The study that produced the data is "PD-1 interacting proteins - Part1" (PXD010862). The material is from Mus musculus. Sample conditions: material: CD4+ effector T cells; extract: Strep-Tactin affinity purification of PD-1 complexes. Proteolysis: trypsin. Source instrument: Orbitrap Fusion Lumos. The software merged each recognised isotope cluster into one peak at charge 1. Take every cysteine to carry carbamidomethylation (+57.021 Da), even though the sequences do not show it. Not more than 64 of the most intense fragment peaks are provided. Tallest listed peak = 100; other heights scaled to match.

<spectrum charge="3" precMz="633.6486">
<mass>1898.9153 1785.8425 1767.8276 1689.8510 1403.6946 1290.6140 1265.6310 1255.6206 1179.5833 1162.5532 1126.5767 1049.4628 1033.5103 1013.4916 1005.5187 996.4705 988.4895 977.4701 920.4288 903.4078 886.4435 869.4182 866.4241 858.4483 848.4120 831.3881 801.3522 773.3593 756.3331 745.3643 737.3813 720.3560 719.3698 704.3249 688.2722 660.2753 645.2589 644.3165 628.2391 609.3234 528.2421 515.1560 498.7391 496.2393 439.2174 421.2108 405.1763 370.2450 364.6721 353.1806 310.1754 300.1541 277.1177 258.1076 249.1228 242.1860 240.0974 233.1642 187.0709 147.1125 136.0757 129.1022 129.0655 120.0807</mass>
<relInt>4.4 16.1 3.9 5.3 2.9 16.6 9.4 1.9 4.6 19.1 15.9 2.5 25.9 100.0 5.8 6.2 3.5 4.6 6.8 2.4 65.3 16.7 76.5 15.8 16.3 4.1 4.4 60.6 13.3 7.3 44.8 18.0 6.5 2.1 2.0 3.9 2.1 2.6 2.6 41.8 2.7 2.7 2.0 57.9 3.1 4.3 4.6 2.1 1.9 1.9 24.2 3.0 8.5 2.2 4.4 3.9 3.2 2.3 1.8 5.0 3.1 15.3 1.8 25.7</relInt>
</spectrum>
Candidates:
1. IKQNCELFEQLGEYK (confidence 0.99)
PTMs: only the fixed ones
Monoisotopic mass: 1897.9244 Da
Cleavages seen: 13 of 14
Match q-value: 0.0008
Protein: Albumin (ALB, P02768)
Residues: 412-426
Taxon: Homo sapiens
Peak labels: {"y1": 147.1125, "y2": 310.1754, "y3": 439.2174, "y4": 496.2393, "y5": 609.3234, "y6": 737.3813, "y7": 866.4241, "y8": 1013.4916, "y9": 1126.5767, "y10": 1255.6206, "y14": 1785.8425, "b2": 242.1860, "b3": 370.2450, "b5": 644.3165, "b6": 773.3593, "b7": 886.4435, "b8": 1033.5103, "b9": 1162.5532, "b10": 1290.6140, "b11": 1403.6946, "y1-H2O": 129.1022, "y3-H2O": 421.2108, "y6-H2O": 719.3698, "y6-NH3": 720.3560, "y7-H2O": 848.4120, "y8-NH3": 996.4705, "y8-NH3^2": 498.7391, "y14-H2O": 1767.8276, "b6-NH3": 756.3331, "b7-NH3": 869.4182, "a6": 745.3643, "a7": 858.4483, "a8": 1005.5187, "int. GE": 187.0709, "int. EQ-H2O": 240.0974, "int. FE-CO": 249.1228, "int. EQ": 258.1076, "int. FE": 277.1177, "int. LGE": 300.1541, "int. FEQ": 405.1763, "Imm-F": 120.0807, "Imm-Y": 136.0757}